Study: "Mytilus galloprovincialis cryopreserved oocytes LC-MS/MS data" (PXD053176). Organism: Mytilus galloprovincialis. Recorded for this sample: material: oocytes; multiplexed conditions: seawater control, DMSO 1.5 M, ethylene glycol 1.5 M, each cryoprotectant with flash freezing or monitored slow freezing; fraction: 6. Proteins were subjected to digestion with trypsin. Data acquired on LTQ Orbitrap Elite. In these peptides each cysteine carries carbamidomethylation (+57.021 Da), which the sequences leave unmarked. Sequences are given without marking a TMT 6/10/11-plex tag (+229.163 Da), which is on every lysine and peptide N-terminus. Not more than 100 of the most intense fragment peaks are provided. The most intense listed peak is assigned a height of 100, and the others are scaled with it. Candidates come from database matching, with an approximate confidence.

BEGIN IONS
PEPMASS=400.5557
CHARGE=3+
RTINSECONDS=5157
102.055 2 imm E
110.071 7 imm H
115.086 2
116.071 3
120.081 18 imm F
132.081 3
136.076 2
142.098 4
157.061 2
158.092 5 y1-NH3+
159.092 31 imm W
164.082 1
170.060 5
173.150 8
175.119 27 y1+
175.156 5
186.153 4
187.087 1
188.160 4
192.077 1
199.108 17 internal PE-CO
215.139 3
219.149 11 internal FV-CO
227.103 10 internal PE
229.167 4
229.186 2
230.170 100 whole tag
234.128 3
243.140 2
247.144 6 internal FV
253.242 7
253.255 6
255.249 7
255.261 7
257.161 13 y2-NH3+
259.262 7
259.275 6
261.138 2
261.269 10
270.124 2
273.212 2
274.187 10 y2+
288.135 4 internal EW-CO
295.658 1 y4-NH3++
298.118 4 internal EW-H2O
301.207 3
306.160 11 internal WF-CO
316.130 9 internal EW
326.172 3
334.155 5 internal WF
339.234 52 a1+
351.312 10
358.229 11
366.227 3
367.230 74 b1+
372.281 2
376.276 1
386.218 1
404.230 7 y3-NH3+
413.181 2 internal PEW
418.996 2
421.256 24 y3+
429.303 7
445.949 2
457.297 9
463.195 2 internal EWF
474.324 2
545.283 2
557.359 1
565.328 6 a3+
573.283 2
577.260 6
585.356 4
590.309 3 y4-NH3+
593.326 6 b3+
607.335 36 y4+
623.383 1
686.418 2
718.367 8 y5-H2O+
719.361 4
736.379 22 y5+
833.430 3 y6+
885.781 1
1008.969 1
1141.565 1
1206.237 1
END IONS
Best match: HPEWFVR, probability 99%
Formula: C55[13C]4H83N14[15N]O12; Calculated mass: 1198.6450 Da; Precursor mass error: +0.2 ppm; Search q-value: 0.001; Species: Mytilus galloprovincialis; Residues whose order the peaks leave open: none